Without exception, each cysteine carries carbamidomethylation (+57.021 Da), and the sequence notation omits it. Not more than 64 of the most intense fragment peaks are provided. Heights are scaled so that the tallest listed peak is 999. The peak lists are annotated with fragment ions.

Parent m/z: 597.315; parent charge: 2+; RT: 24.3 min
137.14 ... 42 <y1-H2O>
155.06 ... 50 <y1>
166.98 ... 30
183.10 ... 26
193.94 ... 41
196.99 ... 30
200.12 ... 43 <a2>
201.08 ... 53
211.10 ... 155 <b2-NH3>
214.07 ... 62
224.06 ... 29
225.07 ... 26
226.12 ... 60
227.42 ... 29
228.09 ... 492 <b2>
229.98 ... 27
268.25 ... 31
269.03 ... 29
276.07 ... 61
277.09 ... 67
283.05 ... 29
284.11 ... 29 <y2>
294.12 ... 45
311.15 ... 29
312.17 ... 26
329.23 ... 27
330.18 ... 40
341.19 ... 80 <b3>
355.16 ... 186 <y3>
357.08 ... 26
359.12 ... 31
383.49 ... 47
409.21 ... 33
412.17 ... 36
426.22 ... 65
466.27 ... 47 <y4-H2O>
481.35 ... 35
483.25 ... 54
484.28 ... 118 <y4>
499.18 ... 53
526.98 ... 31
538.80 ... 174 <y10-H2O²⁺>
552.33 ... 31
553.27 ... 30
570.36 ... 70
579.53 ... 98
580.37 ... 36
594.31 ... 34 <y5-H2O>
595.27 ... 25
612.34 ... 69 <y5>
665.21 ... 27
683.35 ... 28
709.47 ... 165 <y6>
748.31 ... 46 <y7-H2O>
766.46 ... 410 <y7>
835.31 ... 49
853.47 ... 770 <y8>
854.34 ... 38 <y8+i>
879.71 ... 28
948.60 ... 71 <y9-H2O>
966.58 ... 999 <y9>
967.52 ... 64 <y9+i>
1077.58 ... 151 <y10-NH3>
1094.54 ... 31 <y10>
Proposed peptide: VQLSGPQEAEK(+8.01)
Conf.: 0.99
Modified residues: a heavy SILAC label on K11
Monoisotopic mass: 1192.6179 Da
Bonds covered: 10 of 10
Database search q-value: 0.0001
Source protein: COP9 signalosome complex subunit 3 (COPS3, Q9UNS2)
Protein's organism: Homo sapiens

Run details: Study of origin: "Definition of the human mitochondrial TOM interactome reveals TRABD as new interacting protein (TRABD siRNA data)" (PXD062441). Derived from Homo sapiens. The study maps the human mitochondrial TOM complex interactome and identifies TRABD as a new interactor. In this dataset, HEK293 cells were treated with TRABD siRNA or non-targeting siRNA, SILAC labelled, and lysates were mixed to measure the effect of TRABD knockdown on the cellular proteome, in four biological replicates with a label switch. Conditions of this sample: strain: HEK293 Flp-In T-REx; material: whole cell lysate; medium: SILAC DMEM high glucose with 10% dialyzed FBS; time: 72 h after siRNA transfection; silac mix: TRABD siRNA versus non-targeting siRNA. Proteins were cut into peptides with trypsin. For these measurements the instrument was Orbitrap Ascend and fragmentation was done by HCD. Expect fragment mass errors of up to 0.5 m/z.